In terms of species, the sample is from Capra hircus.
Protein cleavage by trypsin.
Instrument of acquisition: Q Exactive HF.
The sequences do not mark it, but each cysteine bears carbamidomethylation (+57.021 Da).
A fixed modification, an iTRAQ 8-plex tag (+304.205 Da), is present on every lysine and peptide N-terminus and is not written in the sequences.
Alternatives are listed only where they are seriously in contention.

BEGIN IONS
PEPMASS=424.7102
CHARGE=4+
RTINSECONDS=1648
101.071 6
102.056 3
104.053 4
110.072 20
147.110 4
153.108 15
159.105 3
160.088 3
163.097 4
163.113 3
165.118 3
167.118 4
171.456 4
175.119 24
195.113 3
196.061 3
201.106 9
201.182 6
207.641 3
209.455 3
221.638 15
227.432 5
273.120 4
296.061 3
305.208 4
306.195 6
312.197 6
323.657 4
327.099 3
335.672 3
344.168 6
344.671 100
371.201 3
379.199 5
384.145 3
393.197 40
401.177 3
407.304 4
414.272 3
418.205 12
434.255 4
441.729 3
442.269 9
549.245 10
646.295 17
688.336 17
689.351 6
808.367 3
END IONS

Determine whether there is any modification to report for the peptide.
Modifications to report: none.

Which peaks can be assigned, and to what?
y(1) 175.119
y(3) 418.205
y(4) 549.245
y(5) 646.295
y(5)++ 323.657
b(1) 442.269
b(1)++ 221.638
b(3) 688.336
b(3)++ 344.671
b(4)++ 393.197
b(5)++ 441.729
y(2)-NH3 273.120
y(3)-NH3 401.177
b(3)-H2O++ 335.672
a(1) 414.272
internal PP-CO 167.118
internal PP 195.113
Imm-Q 101.071
Imm-M 104.053
Imm-H 110.072

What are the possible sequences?
- HMDPPPAPMQDR (0.99)

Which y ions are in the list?
y1, y3, y4 and y5.

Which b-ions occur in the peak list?
b1, b3, b4 and b5.

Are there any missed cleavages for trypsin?
None.